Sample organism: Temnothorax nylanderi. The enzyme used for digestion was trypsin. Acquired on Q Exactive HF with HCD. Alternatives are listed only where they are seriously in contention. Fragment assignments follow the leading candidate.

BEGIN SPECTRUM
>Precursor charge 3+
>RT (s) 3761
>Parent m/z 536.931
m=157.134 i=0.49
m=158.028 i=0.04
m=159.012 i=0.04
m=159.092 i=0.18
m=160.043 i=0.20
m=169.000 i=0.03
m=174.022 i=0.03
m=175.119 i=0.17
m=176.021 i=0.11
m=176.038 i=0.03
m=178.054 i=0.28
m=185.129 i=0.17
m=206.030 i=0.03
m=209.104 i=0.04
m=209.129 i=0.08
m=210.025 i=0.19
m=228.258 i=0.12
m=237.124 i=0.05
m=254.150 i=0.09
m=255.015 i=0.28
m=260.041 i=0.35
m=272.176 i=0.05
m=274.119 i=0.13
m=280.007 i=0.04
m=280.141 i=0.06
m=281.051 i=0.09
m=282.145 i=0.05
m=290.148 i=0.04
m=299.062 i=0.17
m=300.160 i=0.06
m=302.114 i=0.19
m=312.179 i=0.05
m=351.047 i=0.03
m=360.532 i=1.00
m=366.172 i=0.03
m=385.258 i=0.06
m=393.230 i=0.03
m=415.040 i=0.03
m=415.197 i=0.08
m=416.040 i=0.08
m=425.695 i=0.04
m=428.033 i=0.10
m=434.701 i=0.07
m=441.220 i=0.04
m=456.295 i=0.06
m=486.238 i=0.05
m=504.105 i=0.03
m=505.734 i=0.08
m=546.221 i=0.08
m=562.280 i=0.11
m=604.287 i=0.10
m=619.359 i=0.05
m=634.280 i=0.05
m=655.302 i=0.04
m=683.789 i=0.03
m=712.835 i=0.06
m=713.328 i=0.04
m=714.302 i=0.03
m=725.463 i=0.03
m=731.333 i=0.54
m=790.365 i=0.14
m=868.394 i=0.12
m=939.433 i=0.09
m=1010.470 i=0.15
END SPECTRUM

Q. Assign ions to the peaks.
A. 175.119 (y1 +R); 290.148 (y2 +D); 634.280 (y5 +SQE); 731.333 (y6 +P); 366.172 (y6++); 868.394 (y7 +H); 434.701 (y7++); 939.433 (y8 +A); 1010.470 (y9 +A); 505.734 (y9++); 562.280 (y10++ +I); 712.835 (y12++ +DW); 185.129 (b2 +AL); 300.160 (b3 +D); 486.238 (b4 +W); 713.328 (y6-H2O); 714.302 (y6-NH3); 425.695 (y7-H2O++); 282.145 (b3-H2O); 157.134 (a2); 280.141 (internal AAH); 415.197 (internal LDW); 159.092 (immonium W)

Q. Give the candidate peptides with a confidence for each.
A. ALDWIAAHPSQEDR
Reliability: high, 99%